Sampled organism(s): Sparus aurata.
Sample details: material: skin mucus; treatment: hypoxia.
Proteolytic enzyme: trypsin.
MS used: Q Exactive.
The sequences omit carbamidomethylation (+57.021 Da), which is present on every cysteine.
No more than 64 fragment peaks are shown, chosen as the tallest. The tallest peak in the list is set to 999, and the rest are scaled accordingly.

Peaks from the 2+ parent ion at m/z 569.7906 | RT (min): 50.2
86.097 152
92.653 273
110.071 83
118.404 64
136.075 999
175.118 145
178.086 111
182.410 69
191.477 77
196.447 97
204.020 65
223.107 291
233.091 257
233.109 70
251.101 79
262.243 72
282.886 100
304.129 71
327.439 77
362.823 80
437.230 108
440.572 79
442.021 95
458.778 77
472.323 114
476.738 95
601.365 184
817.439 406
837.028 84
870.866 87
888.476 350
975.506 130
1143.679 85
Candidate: YSASEEALLR [confident, 99%]
PTMs: none
Chemical formula: C49H79N13O18
Precursor error: +0.0 ppm
Matched intensity: 62%
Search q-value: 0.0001
Neutral mass: 1137.567 Da
Order not fixed by the main ion series: S4-E5, A7-L9
Annotated peaks:
86.097 152 imm L/I
92.653 273 n/a
110.071 83 n/a
118.404 64 n/a
136.075 999 imm Y
175.118 145 y1
178.086 111 n/a
182.410 69 n/a
191.477 77 n/a
196.447 97 n/a
204.020 65 n/a
223.107 291 a2
233.091 257 b2-H2O
233.109 70 n/a
251.101 79 b2
262.243 72 n/a
282.886 100 n/a
304.129 71 b3-H2O
327.439 77 n/a
362.823 80 n/a
437.230 108 n/a
440.572 79 n/a
442.021 95 n/a
458.778 77 n/a
472.323 114 y4
476.738 95 n/a
601.365 184 y5
817.439 406 y7
837.028 84 n/a
870.866 87 n/a
888.476 350 y8
975.506 130 y9
1143.679 85 n/a